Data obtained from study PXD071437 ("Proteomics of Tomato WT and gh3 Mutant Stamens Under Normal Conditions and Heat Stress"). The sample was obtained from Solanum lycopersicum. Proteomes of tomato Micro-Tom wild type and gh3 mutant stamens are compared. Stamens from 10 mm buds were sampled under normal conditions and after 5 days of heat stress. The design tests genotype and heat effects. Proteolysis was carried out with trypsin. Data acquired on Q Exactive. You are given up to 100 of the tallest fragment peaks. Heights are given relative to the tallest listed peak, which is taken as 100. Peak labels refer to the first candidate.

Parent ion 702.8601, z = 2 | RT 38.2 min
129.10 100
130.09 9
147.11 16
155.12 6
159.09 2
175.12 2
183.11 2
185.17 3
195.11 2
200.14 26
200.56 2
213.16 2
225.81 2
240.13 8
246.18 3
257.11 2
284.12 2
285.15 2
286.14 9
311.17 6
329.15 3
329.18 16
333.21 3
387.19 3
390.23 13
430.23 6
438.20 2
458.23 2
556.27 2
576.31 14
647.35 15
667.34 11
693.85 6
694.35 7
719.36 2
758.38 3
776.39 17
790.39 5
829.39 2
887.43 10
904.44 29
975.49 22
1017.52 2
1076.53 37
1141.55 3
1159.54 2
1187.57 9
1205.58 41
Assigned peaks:
* 129.10 = y1-H2O
* 1205.58 = y11
* 1076.53 = y10
* 904.44 = y8
* 200.14 = b2
* 975.49 = y9
* 776.39 = y7
* 147.11 = y1
* 329.18 = b3
* 647.35 = y6
* 576.31 = y5
* 390.23 = y4
* 667.34 = y12 2+
* 887.43 = y8-NH3
* 1187.57 = y11-H2O
* 130.09 = y1-NH3
* 694.35 = precursor-NH3 2+
* 430.23 = b4
* 693.85 = precursor-H2O 2+
* 311.17 = b3-H2O
* 246.18 = y2
* 333.21 = y3
* 329.15 = internal AQE
* 159.09 = imm W
* 829.39 = b8
* 1159.54 = b11
* 183.11 = b2-NH3
Top candidate: AKETAQEAWGSVK, near certain, 99%
Modified residues: none
Calculated mass: 1403.7045 Da
Explained intensity: 87%
From protein: Uncharacterized protein (LOC101264060, A0A3Q7IZC9)
Protein positions: 112-124
Order not fixed by the main ion series: none